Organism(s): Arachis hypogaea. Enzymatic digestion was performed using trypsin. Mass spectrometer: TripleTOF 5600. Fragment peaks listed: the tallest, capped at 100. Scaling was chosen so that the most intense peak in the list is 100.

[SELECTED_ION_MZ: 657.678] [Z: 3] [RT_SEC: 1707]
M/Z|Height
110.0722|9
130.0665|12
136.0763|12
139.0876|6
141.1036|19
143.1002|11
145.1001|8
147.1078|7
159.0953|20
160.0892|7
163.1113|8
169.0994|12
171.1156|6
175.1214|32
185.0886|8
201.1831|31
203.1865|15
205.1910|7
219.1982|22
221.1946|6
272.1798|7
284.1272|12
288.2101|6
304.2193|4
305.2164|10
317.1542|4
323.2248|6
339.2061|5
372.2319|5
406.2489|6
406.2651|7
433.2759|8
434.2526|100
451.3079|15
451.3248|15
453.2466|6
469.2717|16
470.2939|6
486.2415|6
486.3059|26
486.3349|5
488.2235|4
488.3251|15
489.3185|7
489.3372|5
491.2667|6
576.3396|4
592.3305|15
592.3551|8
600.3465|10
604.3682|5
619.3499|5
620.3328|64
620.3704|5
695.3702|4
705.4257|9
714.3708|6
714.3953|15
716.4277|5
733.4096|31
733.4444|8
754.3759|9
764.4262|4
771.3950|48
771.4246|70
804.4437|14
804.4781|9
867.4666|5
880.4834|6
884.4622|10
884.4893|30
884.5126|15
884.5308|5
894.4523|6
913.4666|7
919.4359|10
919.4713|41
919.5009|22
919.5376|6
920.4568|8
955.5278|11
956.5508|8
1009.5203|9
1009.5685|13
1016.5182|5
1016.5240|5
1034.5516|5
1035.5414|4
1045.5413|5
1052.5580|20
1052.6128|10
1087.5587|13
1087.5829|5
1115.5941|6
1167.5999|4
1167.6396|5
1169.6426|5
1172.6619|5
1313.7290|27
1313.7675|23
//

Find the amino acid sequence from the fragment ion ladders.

The precursor has m/z 657.678 and charge 3+, which gives a neutral mass of 1970.012 Da.

y series (read from the C-terminus; start 19.018, water plus a proton):
y1 175.1214: +156.1036 = R
y ion 486.3059: +311.1845 = a gap (residues unknown)
y ion 600.3465: +114.0406 = N
y ion 714.3953: +114.0488 = N
y ion 771.4246: +57.0293 = G
y ion 884.4893: +113.0647 = L/I
y ion 955.5278: +71.0385 = A
y ion 1167.5999: +212.0721 = a gap that may be D + P (this step gives no order)
Whole peptide (MH+) minus the last y ion: 803.42 = a gap (residues unknown)

From the N-terminus, the b series, with one proton (1.007) as its origin:
b1 434.2526: +433.2453 = E with the terminal +304.21
b2 620.3328: +186.0802 = W
b3 733.4096: +113.0768 = L/I
b4 804.4437: +71.0341 = A
b5 919.4713: +115.0276 = D
b6 1016.5240: +97.0527 = P

From these steps alone: (+304.21)-EWLADPALGNN[gap 311.1845]R. Read L as L or I.

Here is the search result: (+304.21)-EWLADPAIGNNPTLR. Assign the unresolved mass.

311.1845 = PTL (calculated 311.185)
Its calculated mass is 1970.053 Da, and the precursor gives 1970.012.

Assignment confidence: near certain
Annotated peaks: 175.12 = y1, 406.27 = a1, 434.25 = b1, 453.25 = internal PAIGN, 469.27 = y4-NH3, 486.31 = y4, 592.33 = a2, 600.35 = y5, 620.33 = b2, 705.43 = a3, 714.40 = y6, 733.41 = b3, 754.38 = y7-NH3, 771.42 = y7, 804.44 = b4, 867.47 = y8-NH3, 884.49 = y8, 919.47 = b5, 955.53 = y9, 1016.52 = b6, 1035.54 = y10-NH3, 1087.58 = b7, 1167.60 = y11